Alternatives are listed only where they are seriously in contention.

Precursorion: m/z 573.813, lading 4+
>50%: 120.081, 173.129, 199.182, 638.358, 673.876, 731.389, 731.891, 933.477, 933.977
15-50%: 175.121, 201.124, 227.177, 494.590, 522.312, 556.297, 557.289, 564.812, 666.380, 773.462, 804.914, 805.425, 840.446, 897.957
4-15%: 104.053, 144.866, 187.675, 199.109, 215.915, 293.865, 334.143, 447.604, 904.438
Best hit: ILSIADAFDAMTGGRPYLKPR - 99%
Explained intensity: 76%
Protein: HD domain-containing protein (GFC01_12350, A0A6N7ISJ7)
Precursor neutral mass: 2291.223 Da
Assignments: M immonium at 104.053; F immonium at 120.081; internal-LS-CO at 173.129; y1 at 175.121; a2 at 199.182; internal-LS at 201.124; b2 at 227.177; internal-DAF at 334.143; y9^2 at 522.312; y11^2 at 638.358; b7-H2O at 666.380; y12^2 at 673.876; y13^2 at 731.389; y13^2 iso1 at 731.891; y15^2 at 840.446; y16^2 at 897.957; y17^2 at 933.477; y17^2 iso1 at 933.977

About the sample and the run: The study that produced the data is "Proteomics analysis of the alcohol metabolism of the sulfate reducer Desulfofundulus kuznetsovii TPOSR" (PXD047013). Sample organism: Desulfofundulus sp. TPOSR. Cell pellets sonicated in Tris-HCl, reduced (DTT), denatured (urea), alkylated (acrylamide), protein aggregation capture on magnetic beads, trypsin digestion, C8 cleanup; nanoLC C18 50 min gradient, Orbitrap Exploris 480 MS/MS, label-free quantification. Sample conditions: strain: TPOSR (DSM 110707); genome: GCF_011393055.1; material: cells; treatment: lactate (20 mM) as electron donor; time: mid-exponential phase. The proteins had been digested by trypsin. Instrument used: Orbitrap Exploris 480. Fragmentation used: HCD.